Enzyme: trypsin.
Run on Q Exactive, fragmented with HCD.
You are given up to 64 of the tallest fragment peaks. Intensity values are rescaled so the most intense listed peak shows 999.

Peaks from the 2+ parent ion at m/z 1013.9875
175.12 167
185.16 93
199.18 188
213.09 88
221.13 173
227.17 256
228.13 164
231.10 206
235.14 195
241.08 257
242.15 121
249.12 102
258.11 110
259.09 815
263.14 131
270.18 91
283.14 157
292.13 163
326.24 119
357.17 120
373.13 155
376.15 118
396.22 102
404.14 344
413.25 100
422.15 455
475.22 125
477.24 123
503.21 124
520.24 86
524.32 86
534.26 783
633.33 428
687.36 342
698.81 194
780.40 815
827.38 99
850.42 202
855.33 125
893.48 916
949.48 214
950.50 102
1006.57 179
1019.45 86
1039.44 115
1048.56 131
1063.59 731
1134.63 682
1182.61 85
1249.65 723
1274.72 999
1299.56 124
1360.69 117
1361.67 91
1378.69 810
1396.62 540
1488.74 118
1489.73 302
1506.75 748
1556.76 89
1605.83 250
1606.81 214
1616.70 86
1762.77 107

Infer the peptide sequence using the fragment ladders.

Neutral precursor mass: 2025.960 Da, from m/z 1013.9875 at charge 2+.

The y ions, taken from the C-terminus, build up from water plus a proton (19.018):
y1 175.12: +156.10 = R
y ion 477.24: +302.12 = a gap that this step does not resolve
y ion 534.26: +57.02 = G
y ion 633.33: +99.07 = V
y ion 780.40: +147.07 = F
y ion 893.48: +113.08 = L/I
y ion 1006.57: +113.09 = L/I
y ion 1063.59: +57.02 = G
y ion 1134.63: +71.04 = A
y ion 1249.65: +115.02 = D
y ion 1378.69: +129.04 = E
y ion 1506.75: +128.06 = Q
y ion 1605.83: +99.08 = V
Gap from the last y ion to MH+: 421.14 = a gap that this step does not resolve

b series | from N-terminus | start H+ (1.007):
b2 259.09: +258.08 = a mass that would fit E + E
b3 422.15: +163.06 = Y

These steps get as far as [258.08 Da]YVQEDAGLLFVG[302.12 Da]R, leaving the gaps open. L stands for leucine or isoleucine, which have the same mass.

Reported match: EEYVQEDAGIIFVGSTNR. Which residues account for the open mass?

- EE: calculated 258.085, observed 258.08
- STN: calculated 302.123, observed 302.12
Its calculated mass is 2025.964 Da, and the precursor gives 2025.960.

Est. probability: 99%
Identified fragments: y1 at 175.12; internal II-CO at 199.18; internal II at 227.17; internal VQ at 228.13; a2 at 231.10; internal YV-CO at 235.14; b2-H2O at 241.08; internal AGI at 242.15; internal QE at 258.11; b2 at 259.09; internal YV at 263.14; internal VQE at 357.17; internal QED at 373.13; b3-H2O at 404.14; b3 at 422.15; y4 at 477.24; b4-H2O at 503.21; internal EYVQ at 520.24; y5 at 534.26; y6 at 633.33; y7 at 780.40; y8 at 893.48; y9 at 1006.57; y10 at 1063.59; y11 at 1134.63; y12 at 1249.65; y13-H2O at 1360.69; y13-NH3 at 1361.67; y13 at 1378.69; y14-H2O at 1488.74; y14-NH3 at 1489.73; y14 at 1506.75; y15 at 1605.83